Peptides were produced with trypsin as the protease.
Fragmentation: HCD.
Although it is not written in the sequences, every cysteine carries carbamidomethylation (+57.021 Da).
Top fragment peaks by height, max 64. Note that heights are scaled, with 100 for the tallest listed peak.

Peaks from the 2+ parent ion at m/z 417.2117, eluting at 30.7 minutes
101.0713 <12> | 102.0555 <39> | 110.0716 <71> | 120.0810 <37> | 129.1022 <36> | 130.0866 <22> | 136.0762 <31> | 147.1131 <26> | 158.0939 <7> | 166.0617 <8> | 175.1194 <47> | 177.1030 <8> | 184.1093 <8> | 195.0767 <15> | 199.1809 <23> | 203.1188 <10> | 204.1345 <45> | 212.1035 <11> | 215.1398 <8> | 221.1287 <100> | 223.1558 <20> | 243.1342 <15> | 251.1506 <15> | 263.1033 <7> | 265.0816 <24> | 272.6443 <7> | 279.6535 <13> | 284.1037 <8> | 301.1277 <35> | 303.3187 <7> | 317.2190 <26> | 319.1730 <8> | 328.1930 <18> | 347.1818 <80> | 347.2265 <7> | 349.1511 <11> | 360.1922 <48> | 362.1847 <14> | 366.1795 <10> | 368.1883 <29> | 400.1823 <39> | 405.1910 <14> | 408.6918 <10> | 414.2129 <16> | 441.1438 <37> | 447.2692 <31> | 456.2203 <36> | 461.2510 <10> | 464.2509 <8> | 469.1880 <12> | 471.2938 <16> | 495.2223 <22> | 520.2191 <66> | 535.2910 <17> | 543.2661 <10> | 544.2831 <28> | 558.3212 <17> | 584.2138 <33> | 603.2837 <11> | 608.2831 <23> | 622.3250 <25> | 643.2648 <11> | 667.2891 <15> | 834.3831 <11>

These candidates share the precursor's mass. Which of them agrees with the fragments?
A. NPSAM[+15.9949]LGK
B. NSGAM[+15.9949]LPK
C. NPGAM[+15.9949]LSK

Selected: A, NPSAM[+15.9949]LGK.

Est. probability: 99%
Marked peaks:
y7++ 360.1922
y2+ 204.1345
y1-H2O+ 129.1022
y1+ 147.1131
y3+ 317.2190
y6+ 622.3250
y1-NH3+ 130.0866
y7-CH4SO++ 328.1930
y5+ 535.2910
y5-CH4SO+ 471.2938
b2-NH3+ 195.0767
b2+ 212.1035
y4+ 464.2509
a2+ 184.1093